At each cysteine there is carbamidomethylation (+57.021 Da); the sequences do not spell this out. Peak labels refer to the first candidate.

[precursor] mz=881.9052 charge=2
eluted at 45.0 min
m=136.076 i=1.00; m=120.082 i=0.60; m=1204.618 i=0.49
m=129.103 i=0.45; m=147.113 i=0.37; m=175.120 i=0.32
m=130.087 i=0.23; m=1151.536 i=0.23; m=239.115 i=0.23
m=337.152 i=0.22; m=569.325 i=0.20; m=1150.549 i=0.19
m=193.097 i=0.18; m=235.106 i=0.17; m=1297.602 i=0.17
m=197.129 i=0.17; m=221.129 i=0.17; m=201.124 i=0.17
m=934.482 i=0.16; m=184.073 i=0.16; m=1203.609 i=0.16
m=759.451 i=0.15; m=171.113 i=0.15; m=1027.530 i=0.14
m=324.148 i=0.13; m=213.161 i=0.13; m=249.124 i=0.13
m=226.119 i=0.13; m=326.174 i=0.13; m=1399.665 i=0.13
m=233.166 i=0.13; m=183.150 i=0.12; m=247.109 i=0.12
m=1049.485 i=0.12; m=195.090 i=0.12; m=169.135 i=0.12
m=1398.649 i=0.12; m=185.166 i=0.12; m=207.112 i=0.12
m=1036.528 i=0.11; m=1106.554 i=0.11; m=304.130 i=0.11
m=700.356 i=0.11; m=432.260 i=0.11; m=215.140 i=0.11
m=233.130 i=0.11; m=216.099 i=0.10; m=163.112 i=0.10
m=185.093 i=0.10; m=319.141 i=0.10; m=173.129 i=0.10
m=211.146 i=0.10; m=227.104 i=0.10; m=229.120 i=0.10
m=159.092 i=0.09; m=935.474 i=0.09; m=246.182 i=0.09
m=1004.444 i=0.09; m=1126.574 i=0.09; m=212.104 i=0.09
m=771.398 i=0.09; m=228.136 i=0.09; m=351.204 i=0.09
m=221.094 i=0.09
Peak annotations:
y1 +K	147.11
y2 +V	246.18
y3 +W	432.26
y4 +H	569.33
y5 +M	700.36
y6 +A	771.40
y8 +DY	1049.49
y9 +T	1150.55
y10 +F	1297.60
y11 +T	1398.65
y1-H2O	129.10
y1-NH3	130.09
b3-H2O	184.07
immonium F	120.08
immonium Y	136.08
immonium W	159.09
y11 13C	1399.67
Shortlist:
1. GSGYTFTDYAMHWVK 0.99
Modified residues: none | Chemical formula: C82H111N19O23S | Precursor error: +7.8 ppm | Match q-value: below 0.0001

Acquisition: The origin of the sample is Homo sapiens. Sample conditions: strain: HEK293T; material: nuclear extract; genotype: overexpression of HA-tagged ALKBH5; treatment: anti-HA affinity purification (bait HA-ALKBH5); medium: DMEM with 10% fetal bovine serum; extract: anti-HA immunoprecipitate, in-gel. Peptides were produced with trypsin as the protease. Measured on Q Exactive (HCD).